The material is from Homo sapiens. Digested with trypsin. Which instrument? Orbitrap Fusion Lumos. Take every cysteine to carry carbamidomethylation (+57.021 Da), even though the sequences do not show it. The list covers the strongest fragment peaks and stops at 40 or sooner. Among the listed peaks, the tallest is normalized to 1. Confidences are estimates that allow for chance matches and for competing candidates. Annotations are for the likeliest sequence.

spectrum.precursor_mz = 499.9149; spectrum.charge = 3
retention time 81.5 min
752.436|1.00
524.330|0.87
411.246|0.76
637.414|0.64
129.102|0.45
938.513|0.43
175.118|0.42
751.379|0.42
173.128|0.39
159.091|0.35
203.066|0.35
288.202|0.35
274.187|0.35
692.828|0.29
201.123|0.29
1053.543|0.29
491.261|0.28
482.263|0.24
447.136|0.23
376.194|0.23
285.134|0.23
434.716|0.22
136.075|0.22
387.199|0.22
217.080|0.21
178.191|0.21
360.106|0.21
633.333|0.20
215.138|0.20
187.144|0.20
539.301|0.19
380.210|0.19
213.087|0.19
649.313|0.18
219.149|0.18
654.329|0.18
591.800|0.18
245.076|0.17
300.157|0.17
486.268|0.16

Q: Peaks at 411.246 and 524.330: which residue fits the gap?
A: Peak-to-peak difference 113.084; matches leucine or isoleucine (L/I), residue mass 113.084.

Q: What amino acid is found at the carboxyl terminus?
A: It is valine (V).

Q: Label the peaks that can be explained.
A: y2+ +RV (274.187), y3+ +H (411.246), y4+ +I (524.330), y5+ +I (637.414), y6+ +D (752.436), y7+ +W (938.513), y8+ +D (1053.543), y9++ +E (591.800), y10++ +D (649.313), y11++ +S (692.828), b2+ +IS (201.123), a2+ (173.128), internal SD (203.066), internal DE-CO (217.080), internal DE (245.076), internal DED (360.106), internal SDED (447.136), imm W (159.091)

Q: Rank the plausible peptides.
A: ISDEDWDIIHRV, confident

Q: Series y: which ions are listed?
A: y2, y3, y4, y5, y6, y7, y8, y9, y10 and y11.

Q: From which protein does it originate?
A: Peroxisomal multifunctional enzyme type 2 (HSD17B4, P51659), residues 111 to 122.

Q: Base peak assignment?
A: m/z 752.436 represents y6+, namely the last 6 residues (DIIHRV), charge 1+.